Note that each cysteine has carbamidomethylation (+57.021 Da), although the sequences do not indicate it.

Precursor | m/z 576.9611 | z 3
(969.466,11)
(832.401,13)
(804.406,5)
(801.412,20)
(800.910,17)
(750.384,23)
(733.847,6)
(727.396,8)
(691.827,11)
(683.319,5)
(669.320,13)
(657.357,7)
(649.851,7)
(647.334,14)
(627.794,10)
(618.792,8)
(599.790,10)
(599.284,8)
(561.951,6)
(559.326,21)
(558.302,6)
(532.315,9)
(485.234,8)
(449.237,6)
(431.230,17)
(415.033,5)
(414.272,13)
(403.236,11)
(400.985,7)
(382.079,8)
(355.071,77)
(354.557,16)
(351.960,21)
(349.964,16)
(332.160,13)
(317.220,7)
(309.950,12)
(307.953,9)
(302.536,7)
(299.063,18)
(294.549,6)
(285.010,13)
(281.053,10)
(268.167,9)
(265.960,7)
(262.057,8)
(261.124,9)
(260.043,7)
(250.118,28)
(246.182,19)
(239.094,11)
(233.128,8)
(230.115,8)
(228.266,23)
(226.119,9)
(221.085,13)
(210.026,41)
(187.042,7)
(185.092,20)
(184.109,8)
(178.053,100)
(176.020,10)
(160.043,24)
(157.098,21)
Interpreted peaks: y2 at 246.182, y5 at 532.315, y6 at 647.334, y8^2+ at 449.237, b7 at 832.401, b8 at 969.466, b8^2+ at 485.234, b10^2+ at 599.284, b12^2+ at 691.827, b12-17^2+ at 683.319, b13-17^2+ at 733.847, a7 at 804.406, b10^2+ iso1 at 599.790
Peptide matches:
* [Carbamyl]-ATTDRPFHIDANTVK (0.30)

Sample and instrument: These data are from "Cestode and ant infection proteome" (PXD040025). Biological source: Temnothorax nylanderi. The sample was digested using trypsin. These are HCD spectra acquired on Q Exactive HF.